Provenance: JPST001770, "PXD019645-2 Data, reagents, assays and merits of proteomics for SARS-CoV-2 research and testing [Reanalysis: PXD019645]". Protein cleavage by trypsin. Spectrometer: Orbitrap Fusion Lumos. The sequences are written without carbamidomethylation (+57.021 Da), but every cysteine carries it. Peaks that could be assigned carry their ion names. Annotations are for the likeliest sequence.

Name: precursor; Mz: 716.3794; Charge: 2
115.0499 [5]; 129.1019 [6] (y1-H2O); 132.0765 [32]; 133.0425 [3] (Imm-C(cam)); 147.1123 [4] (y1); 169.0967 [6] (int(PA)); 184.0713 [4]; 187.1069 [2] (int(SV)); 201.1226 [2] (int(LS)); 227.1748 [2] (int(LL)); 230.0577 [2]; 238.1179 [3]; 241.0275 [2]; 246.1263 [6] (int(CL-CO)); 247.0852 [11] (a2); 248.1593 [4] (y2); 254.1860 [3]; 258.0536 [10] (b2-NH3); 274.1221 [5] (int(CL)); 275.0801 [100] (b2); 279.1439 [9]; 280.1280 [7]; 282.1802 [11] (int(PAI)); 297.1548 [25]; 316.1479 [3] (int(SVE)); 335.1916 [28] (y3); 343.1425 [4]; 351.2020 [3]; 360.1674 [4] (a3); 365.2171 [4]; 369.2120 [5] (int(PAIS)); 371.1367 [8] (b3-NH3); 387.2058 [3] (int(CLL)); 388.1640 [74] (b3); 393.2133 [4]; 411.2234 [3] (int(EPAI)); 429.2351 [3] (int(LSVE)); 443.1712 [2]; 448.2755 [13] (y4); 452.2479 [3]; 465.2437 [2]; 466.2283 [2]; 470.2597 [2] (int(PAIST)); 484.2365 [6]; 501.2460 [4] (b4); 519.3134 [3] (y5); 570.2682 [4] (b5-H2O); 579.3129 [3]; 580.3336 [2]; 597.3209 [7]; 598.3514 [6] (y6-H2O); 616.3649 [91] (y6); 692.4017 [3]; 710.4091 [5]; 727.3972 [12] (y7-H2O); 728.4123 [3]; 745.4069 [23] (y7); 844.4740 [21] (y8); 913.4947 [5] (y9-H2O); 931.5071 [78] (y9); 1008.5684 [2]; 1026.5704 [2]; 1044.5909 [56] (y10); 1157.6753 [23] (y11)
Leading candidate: NCLLSVEPAISTK - very high, 99%
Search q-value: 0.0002 | Measured neutral mass: 1430.744 Da | Order taken from the database: N1-C2